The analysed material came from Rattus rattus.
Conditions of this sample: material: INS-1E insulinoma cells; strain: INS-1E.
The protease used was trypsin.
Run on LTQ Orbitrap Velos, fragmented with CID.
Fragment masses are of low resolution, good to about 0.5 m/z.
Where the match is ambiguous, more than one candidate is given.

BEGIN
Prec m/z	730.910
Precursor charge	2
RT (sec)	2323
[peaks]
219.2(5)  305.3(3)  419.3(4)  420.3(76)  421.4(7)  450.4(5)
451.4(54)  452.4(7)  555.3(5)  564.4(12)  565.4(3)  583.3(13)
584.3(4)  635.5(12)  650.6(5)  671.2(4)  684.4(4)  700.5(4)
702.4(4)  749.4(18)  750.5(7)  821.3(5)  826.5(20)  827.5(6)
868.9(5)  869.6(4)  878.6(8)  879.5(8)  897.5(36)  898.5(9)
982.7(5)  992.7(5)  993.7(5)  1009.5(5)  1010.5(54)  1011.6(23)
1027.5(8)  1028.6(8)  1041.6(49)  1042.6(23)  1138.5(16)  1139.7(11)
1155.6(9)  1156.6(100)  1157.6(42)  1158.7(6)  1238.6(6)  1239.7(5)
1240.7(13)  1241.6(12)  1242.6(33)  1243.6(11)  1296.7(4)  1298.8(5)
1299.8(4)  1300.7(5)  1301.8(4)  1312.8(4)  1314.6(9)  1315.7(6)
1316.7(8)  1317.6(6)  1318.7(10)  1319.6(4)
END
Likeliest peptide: (itraq8)-DYENAIK(itraq8)
Chance of being right: 99%
Modified residues: an iTRAQ 8-plex tag on the N-terminus and an iTRAQ 8-plex tag on K7
Calculated mass: 1459.8132 Da
Bond coverage: 6 of 6
Precursor neutral mass: 1459.805 Da
Order taken from the database: none
Peak labels:
451.4 → y1
564.4 → y2
635.5 → y3
749.4 → y4
878.6 → y5
1041.6 → y6
420.3 → b1
583.3 → b2
826.5 → b4
897.5 → b5
1010.5 → b6
992.7 → b6-H2O
555.3 → a2
684.4 → a3
421.4 → b1 iso1
452.4 → y1 iso1
584.3 → b2 iso1
750.5 → y4 iso1
827.5 → b4 iso1
898.5 → b5 iso1
1011.6 → b6 iso1
1042.6 → y6 iso1